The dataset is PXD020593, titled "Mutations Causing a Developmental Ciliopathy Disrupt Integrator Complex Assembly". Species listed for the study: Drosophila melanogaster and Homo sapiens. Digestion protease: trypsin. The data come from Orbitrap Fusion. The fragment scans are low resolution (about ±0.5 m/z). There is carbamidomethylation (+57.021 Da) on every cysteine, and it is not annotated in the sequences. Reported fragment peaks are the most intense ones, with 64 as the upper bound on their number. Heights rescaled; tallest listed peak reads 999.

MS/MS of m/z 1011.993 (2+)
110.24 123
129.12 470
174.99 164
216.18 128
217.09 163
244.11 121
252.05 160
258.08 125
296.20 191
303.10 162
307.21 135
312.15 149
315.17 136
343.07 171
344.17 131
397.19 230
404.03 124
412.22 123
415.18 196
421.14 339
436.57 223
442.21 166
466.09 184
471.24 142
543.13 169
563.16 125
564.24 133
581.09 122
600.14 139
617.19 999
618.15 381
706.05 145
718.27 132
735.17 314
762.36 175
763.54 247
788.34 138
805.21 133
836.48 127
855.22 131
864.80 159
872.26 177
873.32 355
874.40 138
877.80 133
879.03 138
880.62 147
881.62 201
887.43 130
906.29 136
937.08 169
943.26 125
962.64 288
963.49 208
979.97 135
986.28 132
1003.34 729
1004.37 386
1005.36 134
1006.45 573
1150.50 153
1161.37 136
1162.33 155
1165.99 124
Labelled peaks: 617.19 = y5, 1003.34 = y9, 129.12 = y1-H2O, 1004.37 = y9 M+1, 618.15 = y5 M+1, 873.32 = b8, 421.14 = y3, 397.19 = b4-H2O, 415.18 = b4, 543.13 = b5, 1150.50 = y10, 600.14 = y5-NH3, 874.40 = b8 M+1, 906.29 = y8, 805.21 = y7, 718.27 = y6, 855.22 = y15++ or b8-H2O, 404.03 = y3-NH3
Proposed peptide: LSLTQSQDFPTSTPVNCK
Confidence in the match: near certain
Modifications: only the fixed ones
Formula: C86H139N23O31S
Cleavages seen: 9 of 17
Neutral mass: 2021.971 Da